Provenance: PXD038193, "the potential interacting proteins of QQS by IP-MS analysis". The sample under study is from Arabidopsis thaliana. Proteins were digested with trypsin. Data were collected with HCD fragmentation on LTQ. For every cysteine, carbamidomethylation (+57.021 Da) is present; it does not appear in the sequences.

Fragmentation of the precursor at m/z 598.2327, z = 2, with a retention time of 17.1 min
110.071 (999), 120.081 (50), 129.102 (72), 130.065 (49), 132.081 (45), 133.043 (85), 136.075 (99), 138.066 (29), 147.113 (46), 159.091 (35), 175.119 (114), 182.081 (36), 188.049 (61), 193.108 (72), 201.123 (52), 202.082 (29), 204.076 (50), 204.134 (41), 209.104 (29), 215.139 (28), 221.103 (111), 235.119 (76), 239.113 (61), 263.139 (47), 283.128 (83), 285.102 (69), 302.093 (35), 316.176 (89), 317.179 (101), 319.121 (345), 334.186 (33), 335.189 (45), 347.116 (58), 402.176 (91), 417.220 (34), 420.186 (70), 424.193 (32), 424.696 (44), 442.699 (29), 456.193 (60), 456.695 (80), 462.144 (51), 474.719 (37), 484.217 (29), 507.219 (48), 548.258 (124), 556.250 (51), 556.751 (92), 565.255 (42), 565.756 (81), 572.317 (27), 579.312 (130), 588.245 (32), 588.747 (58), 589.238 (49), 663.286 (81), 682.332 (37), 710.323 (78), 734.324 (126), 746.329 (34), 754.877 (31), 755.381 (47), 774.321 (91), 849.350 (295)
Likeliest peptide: CWDADMNQR
Conf.: 0.99
Other possibilities: none in contention
PTMs: only the fixed ones
Monoisotopic mass: 1194.4546 Da
Error: -3.2 ppm
Intensity explained: 26%
Protein match: Serine/threonine-protein kinase VIK (VIK, Q9XI87)
Protein's organism: Arabidopsis thaliana
Residues the ladder does not order: C1-W2, N7-Q8
Fragment annotation:
175.119 y1
417.220 y3
548.258 y4
663.286 y5
734.324 y6
849.350 y7
347.116 b2
462.144 b3
133.043 a1
319.121 a2
159.091 immonium W